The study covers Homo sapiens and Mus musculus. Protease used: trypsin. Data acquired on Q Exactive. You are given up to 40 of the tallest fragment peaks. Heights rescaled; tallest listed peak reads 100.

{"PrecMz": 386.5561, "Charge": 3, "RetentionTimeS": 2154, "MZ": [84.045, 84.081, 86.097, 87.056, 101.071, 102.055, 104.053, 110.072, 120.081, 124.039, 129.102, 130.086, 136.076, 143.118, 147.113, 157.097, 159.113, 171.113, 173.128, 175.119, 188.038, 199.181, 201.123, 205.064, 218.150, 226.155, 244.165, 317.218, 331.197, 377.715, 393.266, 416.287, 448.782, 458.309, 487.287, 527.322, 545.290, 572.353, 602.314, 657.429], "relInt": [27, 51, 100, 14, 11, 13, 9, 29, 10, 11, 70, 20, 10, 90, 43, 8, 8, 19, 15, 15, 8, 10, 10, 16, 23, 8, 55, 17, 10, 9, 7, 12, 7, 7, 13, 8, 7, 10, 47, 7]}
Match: NEEKLQVVAK - 0.99
Calculated mass: 1156.6452 Da
Error: +1.1 ppm
Backbone bonds with an ion: 6 of 9
Organism: Homo sapiens
Measured neutral mass: 1156.646 Da
Peak assignments: 84.05 [imm E-H2O] | 84.08 [imm K-NH3] | 86.10 [imm L/I] | 87.06 [a1] | 101.07 [imm Q] | 102.06 [imm E] | 129.10 [y1-H2O] | 130.09 [y1-NH3] | 147.11 [y1] | 159.11 [y3 2+] | 201.12 [y2-NH3] | 218.15 [y2] | 317.22 [y3] | 393.27 [y7 2+] | 416.29 [y4] | 448.78 [y8-H2O 2+] | 527.32 [y5-NH3] | 657.43 [y6]